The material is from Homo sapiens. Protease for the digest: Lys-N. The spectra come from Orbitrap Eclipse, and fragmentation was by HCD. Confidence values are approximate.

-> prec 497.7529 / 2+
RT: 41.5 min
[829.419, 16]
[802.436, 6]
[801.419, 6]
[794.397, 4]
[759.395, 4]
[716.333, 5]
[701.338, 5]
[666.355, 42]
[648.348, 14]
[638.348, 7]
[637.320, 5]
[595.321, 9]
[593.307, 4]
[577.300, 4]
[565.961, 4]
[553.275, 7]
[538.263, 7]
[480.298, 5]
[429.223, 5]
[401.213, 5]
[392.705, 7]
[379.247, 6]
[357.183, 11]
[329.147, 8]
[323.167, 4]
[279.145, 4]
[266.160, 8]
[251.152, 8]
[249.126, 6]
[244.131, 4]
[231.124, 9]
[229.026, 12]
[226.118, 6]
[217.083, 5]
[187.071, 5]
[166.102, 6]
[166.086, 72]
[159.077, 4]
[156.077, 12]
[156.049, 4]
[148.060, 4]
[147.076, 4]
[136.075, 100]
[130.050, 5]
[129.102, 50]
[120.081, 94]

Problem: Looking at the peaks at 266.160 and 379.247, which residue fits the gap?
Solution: They sit 113.087 apart, and that matches leucine or isoleucine (L/I) (residue mass 113.084).

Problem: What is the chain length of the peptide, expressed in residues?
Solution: 8 residues long.

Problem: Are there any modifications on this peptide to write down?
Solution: The answer is no.

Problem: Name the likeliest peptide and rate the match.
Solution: KHLTDAYF
Est. probability: 0.99

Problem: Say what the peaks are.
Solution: y1 +F (166.086) | y2 +Y (329.147) | b2 +KH (266.160) | b3 +L (379.247) | b4 +T (480.298) | b5 +D (595.321) | b6 +A (666.355) | b7 +Y (829.419) | b5-H2O (577.300) | b6-H2O (648.348) | a7 (801.419) | DA-CO internal (159.077) | DA internal (187.071) | TD internal (217.083) | HL internal (251.152) | immonium F (120.081) | immonium Y (136.075)

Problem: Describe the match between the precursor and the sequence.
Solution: Theoretical m/z = 497.7533, thus error = -0.7 ppm.

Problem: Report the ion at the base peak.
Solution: m/z 136.075 corresponds to immonium Y, i.e. the immonium ion of tyrosine.

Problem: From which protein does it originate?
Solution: Large ribosomal subunit protein eL6 (RPL6, Q02878), residues 210 to 217.

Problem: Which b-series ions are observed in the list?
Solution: b2, b3, b4, b5, b6 and b7.